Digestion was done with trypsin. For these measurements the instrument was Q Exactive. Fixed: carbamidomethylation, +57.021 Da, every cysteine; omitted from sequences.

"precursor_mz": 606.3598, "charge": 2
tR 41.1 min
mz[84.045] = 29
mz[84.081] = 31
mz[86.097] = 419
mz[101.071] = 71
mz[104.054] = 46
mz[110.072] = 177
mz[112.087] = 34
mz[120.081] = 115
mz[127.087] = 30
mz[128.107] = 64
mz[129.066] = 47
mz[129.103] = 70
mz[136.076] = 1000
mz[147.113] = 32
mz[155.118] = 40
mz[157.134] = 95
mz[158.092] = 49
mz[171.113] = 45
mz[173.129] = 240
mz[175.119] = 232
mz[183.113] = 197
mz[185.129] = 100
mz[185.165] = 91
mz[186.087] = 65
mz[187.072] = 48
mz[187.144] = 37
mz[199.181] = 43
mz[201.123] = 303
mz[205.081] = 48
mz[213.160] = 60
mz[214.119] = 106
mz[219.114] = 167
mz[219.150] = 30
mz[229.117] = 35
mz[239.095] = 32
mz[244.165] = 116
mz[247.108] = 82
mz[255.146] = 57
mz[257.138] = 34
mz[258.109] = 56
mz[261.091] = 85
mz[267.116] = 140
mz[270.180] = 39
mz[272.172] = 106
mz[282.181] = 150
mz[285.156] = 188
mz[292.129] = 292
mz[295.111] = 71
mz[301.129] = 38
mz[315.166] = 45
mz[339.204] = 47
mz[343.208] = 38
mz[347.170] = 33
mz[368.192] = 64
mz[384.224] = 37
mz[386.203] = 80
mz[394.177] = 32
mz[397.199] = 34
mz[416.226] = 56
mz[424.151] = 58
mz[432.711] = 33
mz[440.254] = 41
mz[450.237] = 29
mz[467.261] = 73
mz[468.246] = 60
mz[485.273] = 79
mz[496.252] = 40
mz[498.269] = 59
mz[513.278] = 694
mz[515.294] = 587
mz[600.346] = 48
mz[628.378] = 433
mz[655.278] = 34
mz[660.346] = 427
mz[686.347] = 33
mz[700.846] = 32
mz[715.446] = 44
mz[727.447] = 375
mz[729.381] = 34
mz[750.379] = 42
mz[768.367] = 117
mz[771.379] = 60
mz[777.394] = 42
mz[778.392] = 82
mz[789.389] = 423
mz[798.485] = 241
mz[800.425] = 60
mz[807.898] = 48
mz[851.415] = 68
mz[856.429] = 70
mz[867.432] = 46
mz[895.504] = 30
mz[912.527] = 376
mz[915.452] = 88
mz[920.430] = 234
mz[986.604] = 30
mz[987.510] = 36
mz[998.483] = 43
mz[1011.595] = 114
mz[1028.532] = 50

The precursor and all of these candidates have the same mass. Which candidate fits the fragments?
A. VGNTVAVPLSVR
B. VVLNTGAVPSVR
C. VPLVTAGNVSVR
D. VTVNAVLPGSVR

D
Matches among the b and y ions: 1 for A, 3 for B, 1 for C and 9 for D.

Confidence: 99%
Annotation: 515.294 -> y5 | 628.378 -> y6 | 86.097 -> immonium L/I | 912.527 -> y9 | 727.447 -> y7 | 201.123 -> b2 | 798.485 -> y8 | 173.129 -> a2 | 175.119 -> y1 | 183.113 -> b2-H2O | 285.156 -> internal-VNA | 282.181 -> b3-H2O | 1011.595 -> y10 | 386.203 -> internal-TVNA | 485.273 -> b5 | 467.261 -> b5-H2O | 468.246 -> b5-NH3 | 498.269 -> y5-NH3 | 158.092 -> y1-NH3 | 315.166 -> internal-TVN | 343.208 -> y3-H2O | 384.224 -> internal-VNAV | 112.087 -> immonium R-NH3 | 895.504 -> y9-NH3
Further peaks fit a co-eluting peptide: LALDAENTPLR (2+, m/z 606.83): 185.129 -> b2 | 600.346 -> y5 | 800.425 -> y7 | 915.452 -> y8 | 1028.532 -> y9